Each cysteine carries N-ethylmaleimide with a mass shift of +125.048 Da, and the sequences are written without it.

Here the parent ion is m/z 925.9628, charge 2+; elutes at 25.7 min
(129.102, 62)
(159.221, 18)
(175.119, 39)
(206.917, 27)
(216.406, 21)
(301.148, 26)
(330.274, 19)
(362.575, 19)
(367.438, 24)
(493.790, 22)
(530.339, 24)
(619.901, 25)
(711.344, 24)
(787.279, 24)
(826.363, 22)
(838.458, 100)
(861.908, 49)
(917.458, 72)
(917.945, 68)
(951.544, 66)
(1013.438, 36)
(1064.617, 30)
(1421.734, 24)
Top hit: KGDECELLGHNKNIR (99%)
Mods: only the fixed ones
Precursor error: +0.3 ppm
Intensity explained: 58%
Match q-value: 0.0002
Species: Rattus norvegicus
Stretches of unproven order: G2-D3, C5-E6, G9-N11, K12-I14
Fragment matches: {"175.119": "y1+", "301.148": "b3+", "530.339": "y4+", "787.279": "b6+", "838.458": "y7+", "861.908": "y14++", "917.458": "precursor-NH3++", "951.544": "y8+", "1013.438": "b8+", "1064.617": "y9+", "1421.734": "y11+"}

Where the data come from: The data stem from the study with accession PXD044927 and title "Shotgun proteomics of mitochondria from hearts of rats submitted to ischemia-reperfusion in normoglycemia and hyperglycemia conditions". The sample derives from Rattus norvegicus. The sample: material: cardiac mitochondria; treatment: ex vivo ischemia-reperfusion; medium: hyperglycemic Krebs-Henseleit buffer. Protein digestion was performed with trypsin. The peptides were measured on Q Exactive HF.